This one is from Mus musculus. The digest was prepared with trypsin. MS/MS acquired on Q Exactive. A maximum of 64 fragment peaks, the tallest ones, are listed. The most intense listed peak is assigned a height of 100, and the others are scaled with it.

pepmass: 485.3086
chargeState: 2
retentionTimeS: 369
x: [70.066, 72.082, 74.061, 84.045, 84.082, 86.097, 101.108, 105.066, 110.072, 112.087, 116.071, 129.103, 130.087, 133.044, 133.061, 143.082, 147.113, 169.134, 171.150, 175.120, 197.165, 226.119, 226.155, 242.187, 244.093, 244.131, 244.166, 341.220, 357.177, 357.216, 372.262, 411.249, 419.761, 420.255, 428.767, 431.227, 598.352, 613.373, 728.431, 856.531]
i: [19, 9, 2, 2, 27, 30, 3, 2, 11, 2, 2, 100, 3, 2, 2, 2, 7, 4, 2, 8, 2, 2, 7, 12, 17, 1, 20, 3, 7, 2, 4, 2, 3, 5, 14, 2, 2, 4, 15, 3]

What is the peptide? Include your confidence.
1) IKDQLKPK	99%

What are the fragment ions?
immonium P 70.07
immonium Q-NH3 84.05
immonium K-NH3 84.08
immonium L/I 86.10
immonium K 101.11
y1-H2O 129.10
y1-NH3 130.09
y1 147.11
y2-H2O 226.16
b2 242.19
y2 244.17
internal DQL 357.18
b3 357.22
y3 372.26
y7-H2O++ 419.76
y7-NH3++ 420.26
y7++ 428.77
b5 598.35
y6 728.43
y7 856.53

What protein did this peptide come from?
Prominin-1 (Prom1, O54990), residues 242 to 249.

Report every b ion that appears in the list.
b2, b3 and b5.

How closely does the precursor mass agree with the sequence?
The m/z should be 485.3082 in theory, so the error is +0.8 ppm.

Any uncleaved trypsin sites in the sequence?
Uncut after K2; total 1.